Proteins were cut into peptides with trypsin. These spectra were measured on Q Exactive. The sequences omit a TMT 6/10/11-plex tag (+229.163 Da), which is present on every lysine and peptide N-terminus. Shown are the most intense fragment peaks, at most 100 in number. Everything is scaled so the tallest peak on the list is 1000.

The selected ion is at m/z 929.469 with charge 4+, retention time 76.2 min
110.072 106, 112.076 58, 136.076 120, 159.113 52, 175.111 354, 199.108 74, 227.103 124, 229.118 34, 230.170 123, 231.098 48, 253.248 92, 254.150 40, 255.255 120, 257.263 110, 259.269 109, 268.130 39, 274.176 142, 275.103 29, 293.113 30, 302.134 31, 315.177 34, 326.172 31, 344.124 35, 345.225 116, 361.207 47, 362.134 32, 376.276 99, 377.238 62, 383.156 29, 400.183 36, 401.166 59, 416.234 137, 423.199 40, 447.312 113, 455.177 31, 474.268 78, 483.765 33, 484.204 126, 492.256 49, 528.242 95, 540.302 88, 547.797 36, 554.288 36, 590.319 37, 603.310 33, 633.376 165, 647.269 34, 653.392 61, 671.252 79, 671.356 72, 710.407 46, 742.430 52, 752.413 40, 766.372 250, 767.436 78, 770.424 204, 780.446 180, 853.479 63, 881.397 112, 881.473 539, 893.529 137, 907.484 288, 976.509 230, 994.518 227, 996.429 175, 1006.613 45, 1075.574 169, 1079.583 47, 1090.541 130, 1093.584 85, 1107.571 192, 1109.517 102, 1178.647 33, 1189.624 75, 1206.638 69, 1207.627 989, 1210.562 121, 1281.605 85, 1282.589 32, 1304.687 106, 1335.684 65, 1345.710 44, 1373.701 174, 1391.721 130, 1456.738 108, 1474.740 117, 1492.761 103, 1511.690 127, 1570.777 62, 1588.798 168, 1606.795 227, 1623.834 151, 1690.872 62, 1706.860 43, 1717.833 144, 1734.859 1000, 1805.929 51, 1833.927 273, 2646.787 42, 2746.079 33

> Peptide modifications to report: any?
Yes, list deamidation on N2.

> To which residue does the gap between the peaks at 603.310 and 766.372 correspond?
Spacing 163.062 -> tyrosine (Y), residue mass 163.063.

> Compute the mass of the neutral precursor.
That works out to 3713.847 Da: (m/z − 1.00728) × 4.

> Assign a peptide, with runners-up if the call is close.
AN[Deamidated]GPTVHSVNPSTNQVIASVTEATLDDYEEGLR
How sure: 0.98
Not ruled out: nothing close

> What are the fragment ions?
* 110.072 = immonium H
* 136.076 = immonium Y
* 199.108 = int(PT)
* 229.118 = int(LD)
* 230.170 = whole tag
* 231.098 = int(TE)
* 275.103 = int(YE-H2O)
* 293.113 = int(YE)
* 302.134 = int(TEA)
* 345.225 = y3
* 400.183 = int(NPST)
* 416.234 = b2
* 474.268 = y4
* 528.242 = int(PSTNQ)
* 603.310 = y5
* 671.356 = b5
* 742.430 = a6
* 752.413 = b6-H2O
* 766.372 = y6
* 770.424 = b6
* 881.397 = y7
* 907.484 = b7
* 976.509 = b8-H2O
* 994.518 = b8
* 996.429 = y8
* 1075.574 = b9-H2O
* 1093.584 = b9
* 1109.517 = y9
* 1189.624 = b10-H2O
* 1207.627 = b10
* 1210.562 = y10
* 1281.605 = y11
* 1304.687 = b11
* 1373.701 = b12-H2O
* 1391.721 = b12
* 1474.740 = b13-H2O
* 1492.761 = b13
* 1511.690 = y13
* 1588.798 = b14-H2O
* 1606.795 = b14
* 1706.860 = a15
* 1717.833 = b15-NH3
* 1734.859 = b15
* 1805.929 = a16
* 1833.927 = b16